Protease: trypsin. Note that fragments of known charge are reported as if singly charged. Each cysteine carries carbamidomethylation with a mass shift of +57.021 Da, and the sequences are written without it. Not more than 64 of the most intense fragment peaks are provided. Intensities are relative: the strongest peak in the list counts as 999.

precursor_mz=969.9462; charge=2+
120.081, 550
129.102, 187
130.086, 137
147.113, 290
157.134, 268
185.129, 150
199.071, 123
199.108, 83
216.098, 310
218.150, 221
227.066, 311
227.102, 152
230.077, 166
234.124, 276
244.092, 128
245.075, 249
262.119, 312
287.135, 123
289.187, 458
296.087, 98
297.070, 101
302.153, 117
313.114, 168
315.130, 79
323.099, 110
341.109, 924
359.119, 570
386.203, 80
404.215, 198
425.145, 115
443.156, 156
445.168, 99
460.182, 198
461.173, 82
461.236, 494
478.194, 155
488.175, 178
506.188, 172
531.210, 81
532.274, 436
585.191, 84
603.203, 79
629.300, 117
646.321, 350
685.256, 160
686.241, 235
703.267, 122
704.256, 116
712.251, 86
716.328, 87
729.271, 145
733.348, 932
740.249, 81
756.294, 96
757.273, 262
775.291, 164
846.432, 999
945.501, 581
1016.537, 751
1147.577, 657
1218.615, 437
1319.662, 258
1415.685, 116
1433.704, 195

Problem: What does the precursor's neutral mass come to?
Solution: 1937.878 Da, which is the difference m/z − 1.00728 multiplied by 2.

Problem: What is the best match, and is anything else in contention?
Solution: EDNFNTAMAVLSNAGDAAK
Probability correct: 0.99

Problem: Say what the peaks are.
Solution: 120.081 -> imm. F, 129.102 -> y1-18, 130.086 -> y1-17, 147.113 -> y1, 216.098 -> int. NT, 218.150 -> y2, 227.066 -> b2-18, 230.077 -> int. DN, 234.124 -> int. NF-28, 244.092 -> int. AGD, 245.075 -> b2, 262.119 -> int. NF, 287.135 -> int. NTA, 289.187 -> y3, 302.153 -> int. MAV, 315.130 -> int. AGDA, 341.109 -> b3-18, 359.119 -> b3, 386.203 -> y4-18, 404.215 -> y4, 461.236 -> y5, 478.194 -> a4, 488.175 -> b4-18, 506.188 -> b4, 532.274 -> y6, 603.203 -> b5-17, 646.321 -> y7, 703.267 -> b6-18, 704.256 -> b6-17, 716.328 -> y8-17, 733.348 -> y8, 775.291 -> b7-17, 846.432 -> y9, 945.501 -> y10, 1016.537 -> y11, 1147.577 -> y12, 1218.615 -> y13, 1319.662 -> y14, 1415.685 -> y15-18, 1433.704 -> y15

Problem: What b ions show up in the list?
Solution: b2, b3 and b4.